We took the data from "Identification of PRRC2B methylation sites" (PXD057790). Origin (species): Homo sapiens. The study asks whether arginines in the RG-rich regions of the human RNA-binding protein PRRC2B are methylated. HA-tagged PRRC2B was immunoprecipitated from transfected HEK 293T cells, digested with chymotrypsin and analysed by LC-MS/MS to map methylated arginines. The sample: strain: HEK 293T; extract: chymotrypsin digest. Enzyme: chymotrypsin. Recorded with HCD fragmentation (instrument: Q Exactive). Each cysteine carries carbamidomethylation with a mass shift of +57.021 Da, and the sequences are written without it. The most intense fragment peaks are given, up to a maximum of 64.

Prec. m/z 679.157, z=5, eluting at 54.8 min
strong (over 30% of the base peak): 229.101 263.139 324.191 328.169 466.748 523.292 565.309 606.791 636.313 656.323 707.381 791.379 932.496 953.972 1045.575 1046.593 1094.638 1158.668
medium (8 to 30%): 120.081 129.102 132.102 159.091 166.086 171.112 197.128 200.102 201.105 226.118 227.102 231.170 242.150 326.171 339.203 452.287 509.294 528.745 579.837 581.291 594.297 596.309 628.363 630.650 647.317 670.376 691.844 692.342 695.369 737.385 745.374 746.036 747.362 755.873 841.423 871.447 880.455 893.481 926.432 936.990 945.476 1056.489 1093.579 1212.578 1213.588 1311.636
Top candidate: LSHQQLPAGILPMVPEVAQAVGVSQGHHTKDF
Reliability: near certain
Modifications: none | Molecular formula: C151H239N43O44S | Protein: Double-stranded RNA-binding protein Staufen homolog 1 (STAU1, O95793) | Taxon: Homo sapiens | Precursor neutral mass: 3390.749 Da
Identified fragments:
- 120.081: imm F
- 166.086: y1
- 171.112: internal GI
- 197.128: internal VP
- 200.102: internal AQ
- 201.105: internal PM-CO
- 226.118: internal PAG
- 227.102: internal PE
- 229.101: internal PM
- 242.150: internal QL
- 326.171: internal VPE
- 328.169: internal PMV
- 339.203: internal QLP
- 452.287: internal PAGIL
- 466.748: b9++
- 523.292: b10++
- 528.745: y9++
- 579.837: b11++
- 594.297: b5
- 606.791: y11++
- 628.363: b12++
- 636.313: y18+++
- 647.317: y5
- 656.323: y12++
- 691.844: y13++
- 692.342: y13++ isotope
- 707.381: b6
- 745.374: y21+++
- 747.362: y14-NH3++
- 755.873: y14++
- 791.379: y15++
- 932.496: b9
- 945.476: y18-NH3++
- 953.972: y18++
- 1045.575: b10
- 1056.489: y9
- 1093.579: y31+++
- 1158.668: b11
- 1212.578: y11
- 1213.588: y11 isotope
- 1311.636: y12